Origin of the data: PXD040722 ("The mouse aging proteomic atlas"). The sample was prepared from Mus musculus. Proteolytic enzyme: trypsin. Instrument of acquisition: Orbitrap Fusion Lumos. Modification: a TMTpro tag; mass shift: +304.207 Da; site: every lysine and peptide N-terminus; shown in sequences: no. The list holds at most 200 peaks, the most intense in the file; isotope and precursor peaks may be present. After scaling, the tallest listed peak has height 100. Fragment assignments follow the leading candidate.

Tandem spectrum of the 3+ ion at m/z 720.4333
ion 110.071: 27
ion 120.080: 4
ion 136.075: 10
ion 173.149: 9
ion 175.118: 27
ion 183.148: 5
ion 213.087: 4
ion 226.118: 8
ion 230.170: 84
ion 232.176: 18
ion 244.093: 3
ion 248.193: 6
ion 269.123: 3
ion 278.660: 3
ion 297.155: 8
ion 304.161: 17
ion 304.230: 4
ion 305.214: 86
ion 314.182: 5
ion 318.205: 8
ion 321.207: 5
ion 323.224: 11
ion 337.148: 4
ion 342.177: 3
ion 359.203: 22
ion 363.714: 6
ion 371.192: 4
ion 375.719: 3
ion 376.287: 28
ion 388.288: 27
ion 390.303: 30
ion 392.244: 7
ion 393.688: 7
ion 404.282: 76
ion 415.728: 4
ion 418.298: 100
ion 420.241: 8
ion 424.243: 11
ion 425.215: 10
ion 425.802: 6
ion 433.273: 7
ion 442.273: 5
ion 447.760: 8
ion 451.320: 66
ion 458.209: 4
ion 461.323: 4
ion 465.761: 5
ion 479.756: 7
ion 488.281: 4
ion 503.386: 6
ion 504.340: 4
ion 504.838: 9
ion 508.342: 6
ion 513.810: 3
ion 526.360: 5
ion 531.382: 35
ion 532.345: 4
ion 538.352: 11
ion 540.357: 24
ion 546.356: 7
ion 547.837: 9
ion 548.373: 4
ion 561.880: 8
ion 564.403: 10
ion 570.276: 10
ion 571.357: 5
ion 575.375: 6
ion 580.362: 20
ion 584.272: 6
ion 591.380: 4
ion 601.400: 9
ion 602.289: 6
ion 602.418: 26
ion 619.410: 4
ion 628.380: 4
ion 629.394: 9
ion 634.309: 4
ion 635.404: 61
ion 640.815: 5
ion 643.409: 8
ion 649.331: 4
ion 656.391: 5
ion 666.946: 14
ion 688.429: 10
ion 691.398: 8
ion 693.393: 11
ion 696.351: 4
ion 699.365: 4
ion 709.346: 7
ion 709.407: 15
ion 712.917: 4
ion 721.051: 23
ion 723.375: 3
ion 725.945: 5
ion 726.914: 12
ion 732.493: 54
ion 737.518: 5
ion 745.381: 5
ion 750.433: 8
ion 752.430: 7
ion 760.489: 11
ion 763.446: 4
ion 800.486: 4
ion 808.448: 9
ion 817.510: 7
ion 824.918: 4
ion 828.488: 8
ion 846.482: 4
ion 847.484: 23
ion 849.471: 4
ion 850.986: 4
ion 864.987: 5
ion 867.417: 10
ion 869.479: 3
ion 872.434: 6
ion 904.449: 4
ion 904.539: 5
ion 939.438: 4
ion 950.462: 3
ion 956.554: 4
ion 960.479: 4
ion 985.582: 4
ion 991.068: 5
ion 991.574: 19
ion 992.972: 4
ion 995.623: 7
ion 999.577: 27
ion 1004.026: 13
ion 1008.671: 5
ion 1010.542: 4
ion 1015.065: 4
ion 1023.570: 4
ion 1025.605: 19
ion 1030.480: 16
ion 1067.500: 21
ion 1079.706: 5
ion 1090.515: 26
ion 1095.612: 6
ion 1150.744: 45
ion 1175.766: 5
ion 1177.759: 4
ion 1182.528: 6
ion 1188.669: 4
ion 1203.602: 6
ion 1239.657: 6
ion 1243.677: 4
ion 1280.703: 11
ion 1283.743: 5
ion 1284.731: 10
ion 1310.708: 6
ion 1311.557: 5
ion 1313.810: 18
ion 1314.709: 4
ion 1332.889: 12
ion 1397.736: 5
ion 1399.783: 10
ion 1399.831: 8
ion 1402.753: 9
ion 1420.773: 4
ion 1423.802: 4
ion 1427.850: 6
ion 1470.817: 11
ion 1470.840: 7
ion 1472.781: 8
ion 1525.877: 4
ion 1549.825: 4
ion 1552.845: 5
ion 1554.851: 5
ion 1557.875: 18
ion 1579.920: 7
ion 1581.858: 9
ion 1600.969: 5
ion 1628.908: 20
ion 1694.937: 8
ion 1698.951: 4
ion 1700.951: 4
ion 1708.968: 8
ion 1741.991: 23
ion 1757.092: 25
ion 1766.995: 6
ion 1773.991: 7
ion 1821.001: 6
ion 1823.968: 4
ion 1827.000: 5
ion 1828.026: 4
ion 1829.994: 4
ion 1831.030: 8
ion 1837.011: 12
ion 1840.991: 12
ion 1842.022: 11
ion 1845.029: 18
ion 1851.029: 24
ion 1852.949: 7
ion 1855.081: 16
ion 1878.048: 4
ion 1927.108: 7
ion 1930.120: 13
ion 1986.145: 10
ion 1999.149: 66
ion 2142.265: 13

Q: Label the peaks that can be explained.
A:
451.320  y1 +K
580.362  y2 +E
709.407  y3 +E
571.357  y4++ +K
628.380  y5++ +N
1470.840  y8 +AGS
1557.875  y9 +S
1628.908  y10 +A
1741.991  y11 +L
418.298  b1 +L
531.382  b2 +L
602.418  b3 +A
760.489  b5 +SA
817.510  b6 +G
904.539  b7 +S
725.945  b9++ +NK
1579.920  b10 +E
1708.968  b11 +E
691.398  y3-H2O
726.914  y8-H2O++
846.482  b11-NH3++
390.303  a1
503.386  a2
732.493  a5
305.214  whole tag

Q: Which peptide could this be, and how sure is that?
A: LLASAGSNKEEK
Estimated probability: 99%